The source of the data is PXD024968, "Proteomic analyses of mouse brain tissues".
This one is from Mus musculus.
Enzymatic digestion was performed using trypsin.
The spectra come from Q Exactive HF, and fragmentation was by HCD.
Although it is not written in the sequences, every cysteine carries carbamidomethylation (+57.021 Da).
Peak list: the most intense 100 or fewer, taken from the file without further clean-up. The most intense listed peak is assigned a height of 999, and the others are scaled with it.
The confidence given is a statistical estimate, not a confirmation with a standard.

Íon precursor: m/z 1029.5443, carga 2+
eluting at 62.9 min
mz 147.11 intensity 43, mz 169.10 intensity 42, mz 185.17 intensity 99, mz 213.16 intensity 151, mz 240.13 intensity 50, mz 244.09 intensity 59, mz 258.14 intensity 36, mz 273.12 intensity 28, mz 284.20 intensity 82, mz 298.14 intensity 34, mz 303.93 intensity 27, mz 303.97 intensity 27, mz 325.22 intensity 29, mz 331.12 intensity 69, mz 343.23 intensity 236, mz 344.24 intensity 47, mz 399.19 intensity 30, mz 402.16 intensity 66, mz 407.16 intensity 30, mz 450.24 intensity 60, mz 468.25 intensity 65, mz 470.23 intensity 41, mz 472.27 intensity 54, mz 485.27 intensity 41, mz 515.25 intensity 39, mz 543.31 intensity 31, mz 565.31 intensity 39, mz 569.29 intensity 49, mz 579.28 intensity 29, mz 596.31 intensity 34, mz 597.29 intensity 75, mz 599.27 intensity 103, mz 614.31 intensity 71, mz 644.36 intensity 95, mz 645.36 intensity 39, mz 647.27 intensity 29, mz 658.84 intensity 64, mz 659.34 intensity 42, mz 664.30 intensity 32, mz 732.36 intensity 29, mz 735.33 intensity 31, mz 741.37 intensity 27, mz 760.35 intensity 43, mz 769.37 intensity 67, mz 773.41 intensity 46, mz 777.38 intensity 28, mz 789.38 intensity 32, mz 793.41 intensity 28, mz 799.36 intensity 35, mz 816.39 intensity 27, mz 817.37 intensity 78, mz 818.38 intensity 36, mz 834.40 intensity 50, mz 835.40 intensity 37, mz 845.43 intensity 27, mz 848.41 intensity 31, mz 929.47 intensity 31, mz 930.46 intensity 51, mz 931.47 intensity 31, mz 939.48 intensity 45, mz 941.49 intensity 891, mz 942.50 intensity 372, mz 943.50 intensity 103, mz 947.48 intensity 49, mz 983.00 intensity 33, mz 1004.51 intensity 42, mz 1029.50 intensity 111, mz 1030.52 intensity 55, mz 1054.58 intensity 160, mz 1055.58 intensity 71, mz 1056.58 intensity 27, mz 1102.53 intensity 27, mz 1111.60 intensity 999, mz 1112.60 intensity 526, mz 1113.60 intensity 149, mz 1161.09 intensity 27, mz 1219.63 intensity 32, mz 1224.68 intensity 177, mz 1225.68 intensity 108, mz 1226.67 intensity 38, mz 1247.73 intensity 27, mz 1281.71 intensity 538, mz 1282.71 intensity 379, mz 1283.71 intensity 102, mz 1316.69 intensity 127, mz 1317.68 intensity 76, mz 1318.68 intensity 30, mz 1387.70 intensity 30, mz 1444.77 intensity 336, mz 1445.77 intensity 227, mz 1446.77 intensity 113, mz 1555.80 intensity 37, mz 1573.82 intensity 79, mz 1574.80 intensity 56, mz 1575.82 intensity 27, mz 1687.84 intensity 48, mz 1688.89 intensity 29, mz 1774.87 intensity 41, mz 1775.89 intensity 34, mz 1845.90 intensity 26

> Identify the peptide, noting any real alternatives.
VLASNEYGIGLPAETAEPVK (very strong)

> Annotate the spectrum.
y1 147.11
y3 343.23
y4 472.27
y5 543.31
y6 644.36
y7 773.41
y9 941.49
y10 1054.58
y11 1111.60
y12 1224.68
y13 1281.71
y14 1444.77
y15 1573.82
y16 1687.84
y17 1774.87
y18 1845.90
b2 213.16
b3 284.20
b5 485.27
b6 614.31
b7 777.38
b8 834.40
b9 947.48
b10 1004.51
y3-H2O 325.22
y15-H2O 1555.80
b5-NH3 468.25
b6-H2O 596.31
b6-NH3 597.29
b7-NH3 760.35
b8-H2O 816.39
b8-NH3 817.37
b9-H2O 929.47
b9-NH3 930.46
a2 185.17
int PA 169.10
int NE 244.09
int ASN 273.12
int PAE 298.14
int SNE 331.12
int PAET 399.19
int ASNE 402.16
int NEY 407.16
int PAETA 470.23
int PAETAE 599.27
y3 isotope 344.24
y6 isotope 645.36
b8 isotope 835.40
y9 isotope 942.50
y9 2nd isotope 943.50
y10 isotope 1055.58
y10 2nd isotope 1056.58
y11 isotope 1112.60
y11 2nd isotope 1113.60
y12 isotope 1225.68
y13 isotope 1282.71
y13 2nd isotope 1283.71
y14 isotope 1445.77
y14 2nd isotope 1446.77

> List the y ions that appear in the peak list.
y1, y3, y4, y5, y6, y7, y9, y10, y11, y12, y13, y14, y15, y16, y17 and y18.

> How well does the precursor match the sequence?
The expected m/z is 1029.5413, making the error +2.9 ppm.

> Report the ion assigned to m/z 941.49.
That peak, m/z 941.49, is y9: the last 9 residues (PAETAEPVK), charge 1+.

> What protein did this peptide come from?
Titin (Ttn, A2ASS6), residues 27061 to 27080.